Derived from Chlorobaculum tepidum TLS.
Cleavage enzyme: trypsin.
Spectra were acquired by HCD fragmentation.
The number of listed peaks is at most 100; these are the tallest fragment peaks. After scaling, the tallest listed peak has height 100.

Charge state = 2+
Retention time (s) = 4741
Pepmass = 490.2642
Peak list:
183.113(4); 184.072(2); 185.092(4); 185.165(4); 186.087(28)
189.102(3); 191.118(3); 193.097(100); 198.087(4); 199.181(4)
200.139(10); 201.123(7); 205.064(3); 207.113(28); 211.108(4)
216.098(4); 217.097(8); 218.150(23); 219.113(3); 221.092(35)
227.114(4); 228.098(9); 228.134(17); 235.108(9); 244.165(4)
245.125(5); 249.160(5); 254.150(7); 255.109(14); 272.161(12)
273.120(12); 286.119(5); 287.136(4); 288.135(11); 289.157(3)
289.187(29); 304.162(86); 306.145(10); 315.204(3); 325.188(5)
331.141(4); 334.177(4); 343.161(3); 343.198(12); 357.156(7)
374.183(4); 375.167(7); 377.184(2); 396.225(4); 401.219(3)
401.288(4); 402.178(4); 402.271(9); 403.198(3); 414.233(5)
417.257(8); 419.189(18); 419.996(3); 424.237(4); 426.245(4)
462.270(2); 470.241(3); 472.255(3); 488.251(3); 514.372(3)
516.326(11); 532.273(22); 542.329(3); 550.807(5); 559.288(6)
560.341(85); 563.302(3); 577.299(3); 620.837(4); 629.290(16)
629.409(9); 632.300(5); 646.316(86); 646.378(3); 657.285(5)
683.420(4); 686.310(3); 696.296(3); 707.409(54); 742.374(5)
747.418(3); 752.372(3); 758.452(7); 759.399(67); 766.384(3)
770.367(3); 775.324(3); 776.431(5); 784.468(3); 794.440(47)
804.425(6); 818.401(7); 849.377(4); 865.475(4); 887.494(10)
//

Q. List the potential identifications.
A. GGASFASLAAK, probability 0.99

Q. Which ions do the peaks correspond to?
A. 218.150 y2, 289.187 y3, 402.271 y4, 560.341 y6, 707.409 y7, 794.440 y8, 865.475 y9, 186.087 b3, 273.120 b4, 200.139 y2-H2O, 201.123 y2-NH3, 272.161 y3-NH3, 542.329 y6-H2O, 776.431 y8-H2O, 424.237 y9-H2O++, 255.109 b4-H2O, 402.178 b5-H2O, 245.125 a4, 198.087 GAS-H2O internal, 216.098 GAS internal, 288.135 ASF-H2O internal, 306.145 ASF internal, 343.198 ASLA internal, 377.184 ASFA internal

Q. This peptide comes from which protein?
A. Peptidyl-prolyl cis-trans isomerase, PpiC-type (CT0203, Q8KFW7), residues 379 to 389.

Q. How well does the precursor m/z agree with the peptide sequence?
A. The deviation from the calculated m/z of 490.2640 is +0.4 ppm.